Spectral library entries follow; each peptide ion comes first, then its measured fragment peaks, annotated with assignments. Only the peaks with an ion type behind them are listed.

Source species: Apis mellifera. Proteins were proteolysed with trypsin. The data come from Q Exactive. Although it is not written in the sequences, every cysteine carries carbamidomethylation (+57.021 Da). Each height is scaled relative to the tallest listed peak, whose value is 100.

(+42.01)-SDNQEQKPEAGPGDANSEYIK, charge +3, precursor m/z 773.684
129.10:60 [y1-H2O] 130.05:5 [b1] 130.09:23 [y1-NH3] 136.08:17 [Y immonium] 147.11:37 [y1]
227.07:19 [b2-H2O] 260.20:12 [y2] 270.11:11 [internal-PGD] 298.14:16 [internal-PEA] 327.13:5 [internal-GPGD]
341.11:20 [b3-H2O] 359.12:11 [b3] 423.26:11 [y3] 426.23:5 [internal-KPEA] 470.15:11 [b4-NH3]
470.22:15 [y8++] 487.18:21 [b4] 599.20:11 [b5-NH3] 616.22:16 [b5] 639.33:12 [y5]
724.34:6 [y14++] 753.37:21 [y6] 788.40:9 [y15++] 824.41:46 [y7] 939.44:24 [y8]
972.46:5 [y18-NH3++] 996.47:44 [y9] 1093.52:100 [y10] 1150.53:24 [y11] 1221.57:28 [y12]
1332.62:8 [y13-H2O] 1447.67:50 [y14]
P(correct): 99%

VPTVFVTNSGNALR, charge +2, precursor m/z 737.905
120.08:10 [F immonium] 169.13:9 [a2] 171.11:10 [internal-PT-CO] 175.12:33 [y1] 181.10:12 [internal-PT-H2O]
197.13:9 [b2] 199.11:11 [internal-PT] 201.12:8 [internal-TV] 280.16:30 [b3-H2O] 298.17:33 [b3]
731.37:11 [y7] 832.43:81 [y8] 931.49:73 [y9] 1078.56:100 [y10] 1177.61:19 [y11]
1278.67:50 [y12]
P(correct): 99%

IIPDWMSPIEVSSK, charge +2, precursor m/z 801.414
129.10:31 [y1-H2O] 147.11:8 [y1] 159.09:34 [W immonium] 199.18:42 [a2] 227.17:9 [b2]
321.18:26 [y3] 399.16:59 [internal-PDW] 420.24:14 [y4] 439.26:9 [b4] 530.21:10 [internal-PDWM]
549.28:8 [y5] 759.42:91 [y7] 846.46:100 [y8] 977.50:19 [y9] 1163.57:35 [y10]
1375.65:13 [y12]
P(correct): 99%